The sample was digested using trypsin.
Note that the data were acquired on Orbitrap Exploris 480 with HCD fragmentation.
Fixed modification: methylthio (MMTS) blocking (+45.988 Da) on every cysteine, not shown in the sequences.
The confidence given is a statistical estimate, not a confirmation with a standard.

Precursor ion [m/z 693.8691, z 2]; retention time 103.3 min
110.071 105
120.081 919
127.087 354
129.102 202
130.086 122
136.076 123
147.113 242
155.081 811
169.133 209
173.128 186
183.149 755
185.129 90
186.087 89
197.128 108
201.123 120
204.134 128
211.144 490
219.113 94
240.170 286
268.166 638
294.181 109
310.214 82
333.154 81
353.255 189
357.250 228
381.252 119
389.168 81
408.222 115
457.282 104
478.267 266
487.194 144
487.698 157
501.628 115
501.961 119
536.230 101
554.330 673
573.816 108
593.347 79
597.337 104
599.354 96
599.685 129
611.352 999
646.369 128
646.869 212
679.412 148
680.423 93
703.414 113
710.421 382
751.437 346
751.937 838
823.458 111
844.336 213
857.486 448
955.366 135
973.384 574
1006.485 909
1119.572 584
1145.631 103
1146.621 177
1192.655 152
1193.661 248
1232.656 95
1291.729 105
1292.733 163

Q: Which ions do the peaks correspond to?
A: 147.113: y1 +K | 204.134: y2 +G | 457.282: y5 +PGV | 554.330: y6 +P | 611.352: y7 +G | 710.421: y8 +V | 857.486: y9 +F | 1006.485: y10 +C | 1119.572: y11 +L | 1232.656: y12 +I | 155.081: b2 +GP | 268.166: b3 +I | 381.252: b4 +L | 129.102: y1-H2O | 130.086: y1-NH3 | 127.087: a2 | 240.170: a3 | 353.255: a4 | 183.149: PI-CO internal | 211.144: PI internal | 408.222: PPGVG internal | 120.081: F immonium

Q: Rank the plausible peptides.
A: GPILCFVGPPGVGK
Chance of being right: 99%

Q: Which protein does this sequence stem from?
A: Lon protease homolog 2, peroxisomal (Lonp2, Q3MIB4), residues 368 to 381.